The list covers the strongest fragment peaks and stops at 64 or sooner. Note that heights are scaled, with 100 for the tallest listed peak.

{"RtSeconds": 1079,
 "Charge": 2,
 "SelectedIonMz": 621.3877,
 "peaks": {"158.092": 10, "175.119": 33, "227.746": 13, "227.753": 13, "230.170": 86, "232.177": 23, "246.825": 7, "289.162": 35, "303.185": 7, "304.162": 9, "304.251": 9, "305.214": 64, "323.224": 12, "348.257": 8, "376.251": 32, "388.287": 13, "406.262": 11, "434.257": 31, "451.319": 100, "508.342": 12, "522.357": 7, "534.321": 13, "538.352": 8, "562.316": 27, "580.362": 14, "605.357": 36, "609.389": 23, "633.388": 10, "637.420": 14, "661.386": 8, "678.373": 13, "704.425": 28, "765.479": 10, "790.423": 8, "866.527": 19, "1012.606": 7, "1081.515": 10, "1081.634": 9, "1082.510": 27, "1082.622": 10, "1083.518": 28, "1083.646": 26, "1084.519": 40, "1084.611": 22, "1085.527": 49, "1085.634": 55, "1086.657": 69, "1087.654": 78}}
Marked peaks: {"y1": 451.319, "y2": 538.352, "y3": 637.420, "y5": 765.479, "y6": 866.527, "b1": 376.251, "b4": 605.357, "b5": 704.425, "a1": 348.257, "tag ion": 305.214}
Top hit: (+304.21)-ATAGVSK(+304.21)
Confidence in the match: high, 95%
Modifications: a TMTpro tag on the N-terminus and a TMTpro tag on K7 | Monoisotopic mass: 1240.7636 Da | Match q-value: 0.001 | Protein: Oviduct-specific glycoprotein (Ovgp1, Q62010) | Residues the ladder does not order: A3-G4

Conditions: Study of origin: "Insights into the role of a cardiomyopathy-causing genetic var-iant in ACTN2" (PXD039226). Sample species: Mus musculus. Conditions of this sample: strain: C57BL/6J; material: embryonic heart ventricle; time: embryonic day 15.5; multiplexed genotypes: wild type and homozygous Actn2 p.Met228Thr (6 each). For digestion, trypsin was used. Source instrument: Q Exactive HF.